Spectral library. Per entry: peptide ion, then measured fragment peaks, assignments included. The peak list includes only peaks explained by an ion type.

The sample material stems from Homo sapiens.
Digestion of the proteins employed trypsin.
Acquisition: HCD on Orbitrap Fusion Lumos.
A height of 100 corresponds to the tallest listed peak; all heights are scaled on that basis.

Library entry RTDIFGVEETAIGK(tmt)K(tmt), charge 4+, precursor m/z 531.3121
120.080 20 imm F
201.123 4 DI-CO internal
213.086 5 ET-H2O internal
229.118 4 DI internal
230.170 22 whole tag
231.097 4 ET internal
241.081 8 EE-H2O internal
259.092 8 EE internal
345.681 4 b6++
367.269 5 y2++
373.183 25 b3
376.275 18 y1
395.781 100 y3++
452.323 96 y4++
486.267 27 b4
487.842 68 y5++
538.365 67 y6++
593.882 20 y7-H2O++
602.886 50 y7++
605.343 5 a5
633.333 14 b5
658.402 23 y8-H2O++
667.408 39 y8++
690.356 98 b6
736.448 4 y10-H2O++
761.430 33 a7
789.424 51 b7
790.558 6 y3
890.471 10 a8
918.466 28 b8
1019.518 5 a9
1047.509 8 b9
1130.548 5 b10-H2O
1191.596 3 a11
1219.592 4 b11
Confidence in the match: very high, 99%